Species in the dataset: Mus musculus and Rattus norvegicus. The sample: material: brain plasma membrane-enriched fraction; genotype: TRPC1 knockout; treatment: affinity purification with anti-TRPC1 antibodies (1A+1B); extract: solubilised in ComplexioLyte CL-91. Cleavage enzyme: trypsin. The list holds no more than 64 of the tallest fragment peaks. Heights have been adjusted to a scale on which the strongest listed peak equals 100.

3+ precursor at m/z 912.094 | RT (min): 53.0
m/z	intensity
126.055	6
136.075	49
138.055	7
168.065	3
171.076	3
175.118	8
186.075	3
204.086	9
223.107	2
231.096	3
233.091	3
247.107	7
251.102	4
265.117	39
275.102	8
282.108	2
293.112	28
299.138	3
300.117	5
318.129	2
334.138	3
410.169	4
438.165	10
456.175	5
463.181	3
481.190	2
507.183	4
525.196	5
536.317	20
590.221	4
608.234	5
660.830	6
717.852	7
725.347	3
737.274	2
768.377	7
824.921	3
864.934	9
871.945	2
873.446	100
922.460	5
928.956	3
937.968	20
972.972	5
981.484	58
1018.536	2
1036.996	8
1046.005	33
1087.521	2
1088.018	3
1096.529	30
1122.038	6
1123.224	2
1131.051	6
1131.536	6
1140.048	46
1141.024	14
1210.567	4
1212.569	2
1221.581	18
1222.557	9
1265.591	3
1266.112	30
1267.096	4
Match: EYYSTESEPLTNGGQRPSSDTFLR
Estimated confidence: very high, 99%
Molecular formula: C117H176N32O44
Share of listed intensity explained: 79%
Bonds covered: 14 of 23
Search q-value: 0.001
From protein: Bridge-like lipid transfer protein family member 3B (Bltp3b, A2RSJ4)
Protein positions: 771-794
Protein's organism: Mus musculus
Residues whose order the peaks leave open: E1-Y2, G13-R16, P17-D20, T21-L23
Marked peaks:
126.055	6	none
136.075	49	immonium Y
138.055	7	none
168.065	3	none
171.076	3	none
175.118	8	y1
186.075	3	none
204.086	9	none
223.107	2	int YS-CO
231.096	3	int TE
233.091	3	int YS-H2O
247.107	7	none
251.102	4	int YS
265.117	39	a2
275.102	8	b2-H2O
282.108	2	none
293.112	28	b2
299.138	3	none
300.117	5	int STE-H2O
318.129	2	int STE
334.138	3	none
410.169	4	none
438.165	10	b3-H2O
456.175	5	b3
463.181	3	none
481.190	2	int YSTE
507.183	4	none
525.196	5	b4-H2O
536.317	20	y4
590.221	4	none
608.234	5	none
660.830	6	y12^2
717.852	7	y13^2
725.347	3	none
737.274	2	none
768.377	7	y14^2
824.921	3	y15^2
864.934	9	y16-NH3^2
871.945	2	none
873.446	100	y16^2
922.460	5	y8
928.956	3	y17-H2O^2
937.968	20	y17^2
972.972	5	y18-NH3^2
981.484	58	y18^2
1018.536	2	none
1036.996	8	y19-H2O^2
1046.005	33	y19^2
1087.521	2	y20-H2O^2
1088.018	3	y20-NH3^2
1096.529	30	y20^2
1122.038	6	none
1123.224	2	none
1131.051	6	none
1131.536	6	y21-NH3^2
1140.048	46	y21^2
1141.024	14	none
1210.567	4	none
1212.569	2	y22-H2O^2
1221.581	18	y22^2
1222.557	9	none
1265.591	3	none
1266.112	30	none
1267.096	4	none